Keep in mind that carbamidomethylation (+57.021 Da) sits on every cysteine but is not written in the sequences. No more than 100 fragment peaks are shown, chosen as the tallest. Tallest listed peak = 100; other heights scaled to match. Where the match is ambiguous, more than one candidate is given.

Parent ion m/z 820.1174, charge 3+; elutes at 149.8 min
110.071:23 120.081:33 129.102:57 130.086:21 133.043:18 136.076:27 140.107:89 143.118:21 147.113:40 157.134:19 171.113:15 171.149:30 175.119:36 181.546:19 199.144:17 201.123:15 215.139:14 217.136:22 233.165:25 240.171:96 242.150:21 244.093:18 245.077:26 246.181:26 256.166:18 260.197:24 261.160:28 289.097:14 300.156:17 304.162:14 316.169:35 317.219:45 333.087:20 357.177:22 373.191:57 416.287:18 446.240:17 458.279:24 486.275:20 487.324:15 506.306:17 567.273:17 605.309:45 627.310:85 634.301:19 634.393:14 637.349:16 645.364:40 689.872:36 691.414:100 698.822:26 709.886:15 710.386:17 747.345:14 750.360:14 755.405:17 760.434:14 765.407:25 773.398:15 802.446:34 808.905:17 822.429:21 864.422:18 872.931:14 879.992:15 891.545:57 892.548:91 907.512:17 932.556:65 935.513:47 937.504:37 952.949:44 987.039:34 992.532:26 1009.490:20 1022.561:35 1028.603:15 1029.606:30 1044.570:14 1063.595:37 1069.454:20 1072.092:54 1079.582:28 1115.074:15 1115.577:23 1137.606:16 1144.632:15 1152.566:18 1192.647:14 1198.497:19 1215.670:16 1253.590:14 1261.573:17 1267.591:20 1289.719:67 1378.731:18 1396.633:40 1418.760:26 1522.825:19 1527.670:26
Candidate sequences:
1. K[Propionyl]MGLVDQLVEPLGPGLKPPEER (0.90)
Modifications: propionylation on K1; Elemental formula: C110H184N28O33S; Precursor mass error: +0.1 ppm; Share of listed intensity explained: 25%; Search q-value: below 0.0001; Organism: Homo sapiens; Measured neutral mass: 2457.330 Da; Order not shown by the fragments: Q7-V9, P11-L12, P14-L16, P18-E20
Annotation: 627.310 -> y5, 1289.719 -> y12, 373.191 -> b3, 1072.092 -> y20^2, 645.364 -> y12^2, 937.504 -> y17^2, 175.119 -> y1, 316.169 -> b2, 1022.561 -> y9, 987.039 -> y18^2, 1079.582 -> y10, 1418.760 -> y13, 458.279 -> a4, 357.177 -> internal DQL, 486.275 -> b4, 157.134 -> a1, 710.386 -> b13-NH3^2, 755.405 -> y6, 1137.606 -> y21^2, 879.992 -> y16^2, 709.886 -> y13^2, 304.162 -> y2

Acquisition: Species in the dataset: Escherichia coli and Homo sapiens. The sample: strain: A549; material: cells; treatment: no fixation; dose: 1 mM labeling reagent; time: 30 min labeling; medium: Ham's F-12K with 10% FBS. Protease: trypsin. Run on Orbitrap Eclipse, fragmented with HCD.